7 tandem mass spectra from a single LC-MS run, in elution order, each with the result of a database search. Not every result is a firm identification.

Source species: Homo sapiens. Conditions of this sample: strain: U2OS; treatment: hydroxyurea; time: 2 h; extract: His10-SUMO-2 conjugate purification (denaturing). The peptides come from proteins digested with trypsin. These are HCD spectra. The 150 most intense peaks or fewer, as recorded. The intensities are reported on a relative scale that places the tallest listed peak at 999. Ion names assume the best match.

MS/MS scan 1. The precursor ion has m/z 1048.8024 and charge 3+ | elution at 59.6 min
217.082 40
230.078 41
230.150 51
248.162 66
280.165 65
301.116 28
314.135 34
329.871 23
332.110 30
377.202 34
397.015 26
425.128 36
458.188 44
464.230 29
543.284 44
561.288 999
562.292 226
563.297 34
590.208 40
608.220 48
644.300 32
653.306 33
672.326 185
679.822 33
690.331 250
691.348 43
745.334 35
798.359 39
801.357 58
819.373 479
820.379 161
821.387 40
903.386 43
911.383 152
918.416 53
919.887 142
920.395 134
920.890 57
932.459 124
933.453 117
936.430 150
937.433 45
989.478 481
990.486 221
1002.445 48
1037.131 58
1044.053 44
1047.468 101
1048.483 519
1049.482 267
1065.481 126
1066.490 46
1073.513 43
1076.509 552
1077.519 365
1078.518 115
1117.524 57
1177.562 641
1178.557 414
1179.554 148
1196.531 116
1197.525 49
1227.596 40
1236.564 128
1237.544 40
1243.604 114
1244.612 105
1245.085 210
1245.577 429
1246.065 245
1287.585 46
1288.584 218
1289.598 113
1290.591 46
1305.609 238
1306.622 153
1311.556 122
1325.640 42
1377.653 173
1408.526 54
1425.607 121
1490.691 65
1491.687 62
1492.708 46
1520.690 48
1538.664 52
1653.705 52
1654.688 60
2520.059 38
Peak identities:
ion	m/z
a2	217.082
internal-DN	230.078
y2-H2O	230.150
y2	248.162
internal-DNA	301.116
internal-EPS	314.135
b3	332.110
y3	377.202
internal-DNLD	458.188
y4	464.230
y5-H2O	543.284
y5	561.288
y5 M+1	562.292
y5 M+2	563.297
b5-H2O	590.208
b5	608.220
y12-H2O 2+	644.300
y12 2+	653.306
y6-H2O	672.326
y13-H2O 2+	679.822
y6	690.331
y7-H2O	801.357
y7	819.373
y7 M+1	820.379
y7 M+2	821.387
b16-NH3 2+	911.383
b8-H2O	918.416
b16 2+	919.887
b16 2+ M+1	920.395
b16 2+ M+2	920.890
y8	932.459
b8	936.430
b8 M+1	937.433
y9	989.478
y9 M+1	990.486
b9	1065.481
b9 M+1	1066.490
y10	1076.509
y10 M+1	1077.519
y10 M+2	1078.518
y11	1177.562
y11 M+1	1178.557
y11 M+2	1179.554
b10	1196.531
b10 M+1	1197.525
y12-H2O	1287.585
y12-NH3	1288.584
y12-NH3 M+1	1289.598
y12-NH3 M+2	1290.591
y12	1305.609
y12 M+1	1306.622
b11	1311.556
b12	1425.607
y14	1490.691
y14 M+1	1491.687
b13	1538.664
b14	1653.705
Shortlist:
1. EDSEFTKVEMDNLDNAQTSGIEEPSETK selected as M+1 | 0.90
Mods: none | Protein match: Remodeling and spacing factor 1 (RSF1, Q96T23)

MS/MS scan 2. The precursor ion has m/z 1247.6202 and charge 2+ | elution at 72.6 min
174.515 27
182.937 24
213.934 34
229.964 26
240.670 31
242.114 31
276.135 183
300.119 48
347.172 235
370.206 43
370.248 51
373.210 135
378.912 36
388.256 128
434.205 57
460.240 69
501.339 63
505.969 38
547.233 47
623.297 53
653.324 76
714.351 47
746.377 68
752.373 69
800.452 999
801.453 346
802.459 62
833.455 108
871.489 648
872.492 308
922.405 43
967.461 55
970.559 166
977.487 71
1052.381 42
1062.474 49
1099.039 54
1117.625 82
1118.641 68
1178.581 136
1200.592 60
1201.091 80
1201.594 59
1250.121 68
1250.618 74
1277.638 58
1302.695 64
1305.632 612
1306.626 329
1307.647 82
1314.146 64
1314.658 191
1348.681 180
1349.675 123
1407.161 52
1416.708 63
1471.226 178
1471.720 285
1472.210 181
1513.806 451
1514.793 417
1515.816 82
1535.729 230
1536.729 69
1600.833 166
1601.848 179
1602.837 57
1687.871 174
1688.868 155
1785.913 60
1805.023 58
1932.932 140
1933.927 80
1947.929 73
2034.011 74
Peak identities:
ion	m/z
b2	276.135
internal-PSD	300.119
b3	347.172
y3-H2O	370.248
y3	388.256
y4	501.339
y7	800.452
y7 M+1	801.453
y7 M+2	802.459
y8	871.489
y8 M+1	872.492
y9	970.559
y10	1117.625
y12	1302.695
y14	1513.806
y15	1600.833
y15 M+1	1601.848
y16	1687.871
y16 M+1	1688.868
Shortlist:
1. FQALSMQ(+0.98)SSPNGQFVAPSDIQLK | 0.85
2. FQALSMQSSPNGQFVAPSDIQLK selected as M+1 | 0.15
The extra dalton could be deamidation or an isotope peak.
Mods: deamidation on Q7 | Protein match: Zinc finger MYM-type protein 2 (ZMYM2, Q9UBW7)

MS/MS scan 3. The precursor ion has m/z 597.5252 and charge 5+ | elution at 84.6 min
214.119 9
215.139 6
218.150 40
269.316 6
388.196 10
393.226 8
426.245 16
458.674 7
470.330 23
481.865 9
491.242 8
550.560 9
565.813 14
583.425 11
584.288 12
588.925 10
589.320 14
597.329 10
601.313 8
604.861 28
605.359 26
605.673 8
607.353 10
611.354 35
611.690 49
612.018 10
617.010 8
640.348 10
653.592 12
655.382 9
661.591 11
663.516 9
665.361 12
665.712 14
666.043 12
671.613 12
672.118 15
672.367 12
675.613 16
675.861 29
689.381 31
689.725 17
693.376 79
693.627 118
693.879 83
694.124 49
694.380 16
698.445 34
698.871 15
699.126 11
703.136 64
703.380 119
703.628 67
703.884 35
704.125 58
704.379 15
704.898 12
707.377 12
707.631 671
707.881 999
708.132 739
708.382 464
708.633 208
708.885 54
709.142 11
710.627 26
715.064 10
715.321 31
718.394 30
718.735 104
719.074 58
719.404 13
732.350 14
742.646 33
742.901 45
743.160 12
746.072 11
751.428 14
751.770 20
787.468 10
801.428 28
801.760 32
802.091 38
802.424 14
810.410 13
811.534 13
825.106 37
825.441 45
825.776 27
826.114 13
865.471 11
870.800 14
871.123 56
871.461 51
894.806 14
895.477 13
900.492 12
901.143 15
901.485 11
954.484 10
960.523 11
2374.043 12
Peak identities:
ion	m/z
b2	214.119
y2	218.150
y4	426.245
b6-NH3	584.288
b6	601.313
y11 2+	604.861
y11 2+ M+1	605.359
y16 3+	611.354
y16 3+ M+1	611.690
y17 3+	665.712
y17 3+ M+1	666.043
y18 3+	689.381
b7-NH3	715.321
y19 3+	718.394
b7	732.350
y20 3+	751.428
y20 3+ M+1	751.770
Shortlist:
1. (+43.01)-IGSSRGMVSAYPRQLESLIRLAEAHAK | 0.90
Mods: carbamylation on the N-terminus | Protein match: DNA replication licensing factor MCM4 (MCM4, P33991)

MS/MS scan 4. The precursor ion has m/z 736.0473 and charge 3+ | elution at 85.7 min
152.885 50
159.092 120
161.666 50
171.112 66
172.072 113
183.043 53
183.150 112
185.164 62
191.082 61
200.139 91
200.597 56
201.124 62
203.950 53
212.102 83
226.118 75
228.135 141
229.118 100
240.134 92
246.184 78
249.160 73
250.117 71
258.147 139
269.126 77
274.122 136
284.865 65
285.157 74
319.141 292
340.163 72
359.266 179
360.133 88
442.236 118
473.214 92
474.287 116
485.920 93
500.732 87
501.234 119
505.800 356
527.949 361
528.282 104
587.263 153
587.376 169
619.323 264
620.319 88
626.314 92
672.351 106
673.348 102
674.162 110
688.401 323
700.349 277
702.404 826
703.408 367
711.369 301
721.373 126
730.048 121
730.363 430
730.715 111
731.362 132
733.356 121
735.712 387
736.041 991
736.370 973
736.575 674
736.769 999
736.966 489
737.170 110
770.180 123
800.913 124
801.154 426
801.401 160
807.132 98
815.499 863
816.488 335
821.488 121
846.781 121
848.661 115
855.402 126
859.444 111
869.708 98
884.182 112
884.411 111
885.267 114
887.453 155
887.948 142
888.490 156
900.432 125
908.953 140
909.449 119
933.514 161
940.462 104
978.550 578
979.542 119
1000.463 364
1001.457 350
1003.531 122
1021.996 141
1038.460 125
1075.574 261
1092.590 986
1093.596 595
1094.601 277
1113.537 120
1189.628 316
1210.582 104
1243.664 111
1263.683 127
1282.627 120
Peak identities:
ion	m/z
internal-GGL	228.135
y2	246.184
b2	274.122
internal-NGL	285.157
y3	359.266
internal-C(+57.02)GAA	360.133
b5	473.214
y4	474.287
b7	587.263
y5	587.376
a8	672.351
a8 M+1	673.348
b8	700.349
y6	702.404
y6 M+1	703.408
prec-NH3 3+	730.048
prec 3+	735.712
prec 3+ M+1	736.041
prec 3+ M+2	736.370
y7	815.499
y8	978.550
b11	1000.463
b11 M+1	1001.457
y9-NH3	1075.574
y9	1092.590
y9 M+1	1093.596
y9 M+2	1094.601
b12	1113.537
Shortlist:
1. LC(+57.02)GAAGGLENGLNYIDLDLVK selected as M+1 | 0.90
Mods: carbamidomethylation on C2 | Protein match: Insulin receptor substrate 1 (IRS1, P35568)

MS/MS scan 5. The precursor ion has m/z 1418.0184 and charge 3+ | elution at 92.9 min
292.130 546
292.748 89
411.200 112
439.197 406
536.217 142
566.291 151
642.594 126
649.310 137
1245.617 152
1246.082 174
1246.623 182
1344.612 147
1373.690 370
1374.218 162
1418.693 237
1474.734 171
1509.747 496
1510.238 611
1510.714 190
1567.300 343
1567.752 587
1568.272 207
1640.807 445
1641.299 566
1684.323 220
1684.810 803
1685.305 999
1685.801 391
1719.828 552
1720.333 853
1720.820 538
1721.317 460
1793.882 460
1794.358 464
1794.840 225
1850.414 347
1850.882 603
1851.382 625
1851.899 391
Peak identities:
ion	m/z
b3	292.130
b4	439.197
b6-NH3	649.310
y21 2+	1245.617
y27 2+	1509.747
y27 2+ M+1	1510.238
y29 2+	1640.807
y29 2+ M+1	1641.299
y30 2+	1684.323
y30 2+ M+1	1684.810
y30 2+ M+2	1685.305
y30 2+ M+3	1685.801
y31 2+	1719.828
y31 2+ M+1	1720.333
y33 2+	1850.414
Shortlist:
1. GYAFINFASFDASDAAIEAMNGQYLC(+57.02)NRPITVSYAFKK selected as M+1 | 0.45
2. GYAFINFASFDASDAAIEAMN(+0.98)GQYLC(+57.02)NRPITVSYAFKK | 0.10
3. something unlisted | 0.45

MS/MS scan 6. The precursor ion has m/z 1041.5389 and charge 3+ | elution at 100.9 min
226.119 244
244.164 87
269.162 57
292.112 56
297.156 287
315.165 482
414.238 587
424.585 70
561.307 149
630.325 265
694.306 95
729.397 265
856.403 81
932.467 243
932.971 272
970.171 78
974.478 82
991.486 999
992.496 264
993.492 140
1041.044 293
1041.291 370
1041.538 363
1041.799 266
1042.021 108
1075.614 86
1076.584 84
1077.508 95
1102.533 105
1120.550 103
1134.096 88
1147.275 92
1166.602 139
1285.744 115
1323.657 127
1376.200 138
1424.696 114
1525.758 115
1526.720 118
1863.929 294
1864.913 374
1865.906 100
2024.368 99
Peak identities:
ion	m/z
b2-H2O	226.119
b3-H2O	297.156
b3	315.165
b4	414.238
b5	561.307
b6-H2O	630.325
y7	694.306
b7-H2O	729.397
y18 2+	932.467
y18 2+ M+1	932.971
y10-NH3	974.478
y10	991.486
y10 M+1	992.496
y10 M+2	993.492
prec 3+	1041.538
y11-NH3	1102.533
y13	1323.657
y14	1424.696
y15	1525.758
y18	1863.929
Shortlist:
1. (+43.01)-ISAVFSVSGSPLAPQLTTGFQPSLASSGMNK | 0.90
Mods: carbamylation on the N-terminus | Protein match: Zinc finger MYM-type protein 4 (ZMYM4, Q5VZL5)

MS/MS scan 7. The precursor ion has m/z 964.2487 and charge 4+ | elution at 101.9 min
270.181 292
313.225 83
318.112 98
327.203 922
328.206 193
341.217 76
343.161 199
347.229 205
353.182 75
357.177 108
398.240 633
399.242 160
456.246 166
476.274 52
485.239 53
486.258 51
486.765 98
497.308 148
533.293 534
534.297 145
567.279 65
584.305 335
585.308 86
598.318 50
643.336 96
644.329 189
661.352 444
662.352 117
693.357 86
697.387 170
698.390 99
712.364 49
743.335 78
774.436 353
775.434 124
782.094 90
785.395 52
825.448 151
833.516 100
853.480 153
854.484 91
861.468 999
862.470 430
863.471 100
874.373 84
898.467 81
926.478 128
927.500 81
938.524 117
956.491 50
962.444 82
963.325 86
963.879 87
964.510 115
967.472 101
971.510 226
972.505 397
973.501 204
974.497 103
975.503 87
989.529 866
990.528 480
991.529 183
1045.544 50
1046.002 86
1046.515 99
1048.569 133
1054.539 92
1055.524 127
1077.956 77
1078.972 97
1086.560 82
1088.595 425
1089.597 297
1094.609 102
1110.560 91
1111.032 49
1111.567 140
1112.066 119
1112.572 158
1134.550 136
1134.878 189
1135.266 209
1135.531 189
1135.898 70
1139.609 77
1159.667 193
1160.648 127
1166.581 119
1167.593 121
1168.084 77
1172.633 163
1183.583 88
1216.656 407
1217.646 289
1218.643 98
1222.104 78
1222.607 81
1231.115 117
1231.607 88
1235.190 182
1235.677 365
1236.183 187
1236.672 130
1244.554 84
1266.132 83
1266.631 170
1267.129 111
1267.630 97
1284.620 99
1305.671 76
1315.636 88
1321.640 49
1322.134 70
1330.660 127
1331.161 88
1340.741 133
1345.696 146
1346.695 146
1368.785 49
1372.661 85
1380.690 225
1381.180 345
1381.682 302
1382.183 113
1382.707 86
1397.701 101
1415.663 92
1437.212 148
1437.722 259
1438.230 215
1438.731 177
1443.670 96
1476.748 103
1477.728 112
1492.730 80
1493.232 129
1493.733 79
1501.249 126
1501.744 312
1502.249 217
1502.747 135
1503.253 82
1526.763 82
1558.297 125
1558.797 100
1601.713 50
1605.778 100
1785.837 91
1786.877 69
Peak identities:
ion	m/z
b2	270.181
internal-MEG	318.112
b3	327.203
b3 M+1	328.206
internal-IGAV	341.217
internal-VDQ	343.161
y3	347.229
internal-DQI	357.177
b4	398.240
b4 M+1	399.242
internal-VDQI	456.246
y4	476.274
internal-DQIQ	485.239
y9-H2O 2+	486.258
b5	497.308
y5	533.293
y5 M+1	534.297
y6-H2O	643.336
y6-NH3	644.329
y6	661.352
y6 M+1	662.352
y7	774.436
y7 M+1	775.434
b8	853.480
b8 M+1	854.484
y8	861.468
y8 M+1	862.470
y8 M+2	863.471
y9-H2O	971.510
y9-NH3	972.505
y9-NH3 M+1	973.501
y9-NH3 M+2	974.497
y9-NH3 M+3	975.503
y9	989.529
y9 M+1	990.528
y9 M+2	991.529
y10	1088.595
y10 M+1	1089.597
y21 2+	1166.581
y12	1216.656
y22-NH3 2+	1222.104
y22-NH3 2+ M+1	1222.607
y23 2+	1266.132
y23 2+ M+1	1266.631
y23 2+ M+2	1267.129
y23 2+ M+3	1267.630
y24-NH3 2+	1321.640
y24-NH3 2+ M+1	1322.134
y13	1345.696
y13 M+1	1346.695
y25 2+	1380.690
y25 2+ M+1	1381.180
y25 2+ M+2	1381.682
y25 2+ M+3	1382.183
y26 2+	1437.212
y26 2+ M+1	1437.722
y26 2+ M+2	1438.230
y26 2+ M+3	1438.731
y14	1476.748
y27-NH3 2+	1492.730
y27-NH3 2+ M+1	1493.232
y27-NH3 2+ M+2	1493.733
y27 2+	1501.249
y27 2+ M+1	1501.744
y27 2+ M+2	1502.249
y27 2+ M+3	1502.747
y15	1605.778
y17-H2O	1786.877
Shortlist:
1. (+43.01)-IIGAVDQIQLTQAQLEERQAEMEGAVQSIQGELSK | 0.99
Mods: carbamylation on the N-terminus | Protein match: Caveolae-associated protein 1 (CAVIN1, Q6NZI2)